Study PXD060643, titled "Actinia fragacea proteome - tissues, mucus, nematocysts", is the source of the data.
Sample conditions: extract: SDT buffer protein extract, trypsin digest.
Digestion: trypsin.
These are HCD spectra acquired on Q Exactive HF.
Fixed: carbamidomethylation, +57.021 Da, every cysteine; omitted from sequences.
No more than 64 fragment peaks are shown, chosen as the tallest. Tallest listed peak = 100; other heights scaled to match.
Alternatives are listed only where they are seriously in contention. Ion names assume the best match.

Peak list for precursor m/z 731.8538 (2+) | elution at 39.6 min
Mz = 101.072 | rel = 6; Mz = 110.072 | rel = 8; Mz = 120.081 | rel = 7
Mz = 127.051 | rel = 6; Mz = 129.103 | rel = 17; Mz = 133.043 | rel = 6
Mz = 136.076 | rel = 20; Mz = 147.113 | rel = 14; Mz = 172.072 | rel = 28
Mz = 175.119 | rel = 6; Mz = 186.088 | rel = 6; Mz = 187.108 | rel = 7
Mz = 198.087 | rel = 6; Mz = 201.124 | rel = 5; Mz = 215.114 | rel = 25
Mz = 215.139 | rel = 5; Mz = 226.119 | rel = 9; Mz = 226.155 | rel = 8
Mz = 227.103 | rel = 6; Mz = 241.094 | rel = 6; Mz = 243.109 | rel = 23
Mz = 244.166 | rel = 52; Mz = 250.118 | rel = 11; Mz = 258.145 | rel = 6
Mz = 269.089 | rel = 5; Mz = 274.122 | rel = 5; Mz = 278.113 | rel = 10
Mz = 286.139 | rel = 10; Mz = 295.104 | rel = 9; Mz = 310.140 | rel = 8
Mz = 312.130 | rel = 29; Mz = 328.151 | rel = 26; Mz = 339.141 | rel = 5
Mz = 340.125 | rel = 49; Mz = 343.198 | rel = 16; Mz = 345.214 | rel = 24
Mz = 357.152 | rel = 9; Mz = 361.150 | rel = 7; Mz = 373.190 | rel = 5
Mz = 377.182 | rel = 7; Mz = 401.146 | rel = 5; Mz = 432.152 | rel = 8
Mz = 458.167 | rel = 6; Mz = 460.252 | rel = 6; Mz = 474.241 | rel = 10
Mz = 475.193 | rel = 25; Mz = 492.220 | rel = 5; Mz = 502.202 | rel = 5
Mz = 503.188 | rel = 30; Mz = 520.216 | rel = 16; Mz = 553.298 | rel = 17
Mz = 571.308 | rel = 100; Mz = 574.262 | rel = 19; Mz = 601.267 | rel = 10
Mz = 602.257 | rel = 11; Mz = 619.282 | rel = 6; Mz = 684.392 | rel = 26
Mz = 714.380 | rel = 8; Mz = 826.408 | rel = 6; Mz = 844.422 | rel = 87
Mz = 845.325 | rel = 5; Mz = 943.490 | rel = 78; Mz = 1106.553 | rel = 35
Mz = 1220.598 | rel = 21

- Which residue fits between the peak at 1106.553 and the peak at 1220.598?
  Gap: 114.045 | Match: asparagine (N) | Residue mass: 114.043

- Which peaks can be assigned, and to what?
  y1 = 147.11, y2 = 244.17, y3 = 345.21, y5 = 571.31, y6 = 684.39, y7 = 844.42, y8 = 943.49, y9 = 1106.55, y10 = 1220.60, b3 = 172.07, b4 = 243.11, b5 = 357.15, b6 = 520.22, b7 = 619.28, y1-H2O = 129.10, y2-H2O = 226.16, y5-H2O = 553.30, y7-H2O = 826.41, b5-H2O = 339.14, b5-NH3 = 340.13, b6-H2O = 502.20, b6-NH3 = 503.19, b7-H2O = 601.27, b7-NH3 = 602.26, a4 = 215.11, a6 = 492.22, internal-AN = 186.09, internal-PE = 227.10, internal-NY-CO = 250.12, internal-CL = 274.12, internal-NY = 278.11, internal-PET-H2O = 310.14, internal-PET = 328.15, internal-VCL = 373.19, internal-NYV = 377.18, imm C(cam) = 133.04, imm Y = 136.08

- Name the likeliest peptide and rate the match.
  GGGANYVCLPETPK
Estimated confidence: 0.99

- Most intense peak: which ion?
  The ion observed at m/z 571.308 is y5. It represents the last 5 residues (PETPK), charge 1+.

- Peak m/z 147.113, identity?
  The ion at m/z 147.113 is y1, corresponding to the last residue (K), charge 1+.